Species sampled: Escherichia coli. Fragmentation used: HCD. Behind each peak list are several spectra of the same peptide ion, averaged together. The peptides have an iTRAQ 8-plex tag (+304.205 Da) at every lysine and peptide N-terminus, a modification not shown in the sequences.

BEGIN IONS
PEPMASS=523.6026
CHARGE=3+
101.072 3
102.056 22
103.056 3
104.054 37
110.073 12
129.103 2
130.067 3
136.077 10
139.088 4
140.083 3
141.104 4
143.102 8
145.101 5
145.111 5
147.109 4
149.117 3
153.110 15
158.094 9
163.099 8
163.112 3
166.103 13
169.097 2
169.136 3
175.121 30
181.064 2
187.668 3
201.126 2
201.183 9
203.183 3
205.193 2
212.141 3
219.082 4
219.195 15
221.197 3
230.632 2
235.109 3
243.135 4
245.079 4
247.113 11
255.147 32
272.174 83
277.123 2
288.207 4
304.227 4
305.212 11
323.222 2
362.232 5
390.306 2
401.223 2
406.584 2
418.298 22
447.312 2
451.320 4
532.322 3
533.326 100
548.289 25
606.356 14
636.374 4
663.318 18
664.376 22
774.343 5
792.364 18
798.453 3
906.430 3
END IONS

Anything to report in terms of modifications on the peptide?
No, there is none to report.

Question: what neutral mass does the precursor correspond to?
Computed: 1567.786 Da. Method: (m/z − 1.00728) × 3.

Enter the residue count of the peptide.
Peptide length = 10 residues.

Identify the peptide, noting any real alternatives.
#1 IDMLEDFEPR, 0.99

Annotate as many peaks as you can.
y1	175.121
y2	272.174
y3	401.223
y4	548.289
y5	663.318
y6	792.364
b1	418.298
b2	533.326
b3	664.376
y1-NH3	158.094
y2-NH3	255.147
y6-H2O	774.343
a1	390.306
a3	636.374
int. LE	243.135
int. ED	245.079
int. FE	277.123
immonium E	102.056
immonium M	104.054
cleaved tag	305.212

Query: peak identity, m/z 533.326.
m/z: 533.326 | Ion: b2 | Description: the first 2 residues (ID), charge 1+

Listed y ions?
y1, y2, y3, y4, y5 and y6.

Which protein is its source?
GTPase HflX (hflX, P25519), residues 319 to 328.